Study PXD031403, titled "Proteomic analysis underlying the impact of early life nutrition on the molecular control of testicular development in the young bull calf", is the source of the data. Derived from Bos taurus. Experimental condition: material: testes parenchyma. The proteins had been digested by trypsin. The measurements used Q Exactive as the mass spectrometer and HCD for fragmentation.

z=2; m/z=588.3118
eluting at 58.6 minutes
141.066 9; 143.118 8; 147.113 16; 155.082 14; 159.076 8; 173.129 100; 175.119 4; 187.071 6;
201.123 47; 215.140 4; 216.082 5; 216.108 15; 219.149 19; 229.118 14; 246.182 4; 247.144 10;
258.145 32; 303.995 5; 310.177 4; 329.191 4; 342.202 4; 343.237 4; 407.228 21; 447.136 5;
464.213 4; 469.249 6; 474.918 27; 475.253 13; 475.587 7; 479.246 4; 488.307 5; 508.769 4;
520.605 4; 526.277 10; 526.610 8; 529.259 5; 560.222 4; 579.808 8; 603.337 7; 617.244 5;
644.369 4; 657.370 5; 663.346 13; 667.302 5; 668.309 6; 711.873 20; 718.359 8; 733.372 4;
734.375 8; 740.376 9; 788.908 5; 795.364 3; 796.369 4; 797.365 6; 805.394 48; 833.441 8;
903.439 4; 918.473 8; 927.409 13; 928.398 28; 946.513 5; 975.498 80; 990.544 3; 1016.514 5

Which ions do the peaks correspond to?
y1 (147.113); y2 (246.182); y4 (488.307); y5 (603.337); y6 (718.359); y7 (805.394); y8 (918.473); y9 (975.498); b2 (201.123); b3 (258.145); y9-H2O^2 (479.246); a2 (173.129); internal EIV (342.202); internal SDDE (447.136)

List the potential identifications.
1. SLGLSDDEIVK - 0.99

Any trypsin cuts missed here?
Zero.

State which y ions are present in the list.
y1, y2, y4, y5, y6, y7, y8 and y9.

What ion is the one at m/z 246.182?
m/z 246.182 is y2: the last 2 residues (VK), charge 1+.

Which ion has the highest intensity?
That peak, m/z 173.129, is a2: the first 2 residues (SL), charge 1+, minus CO.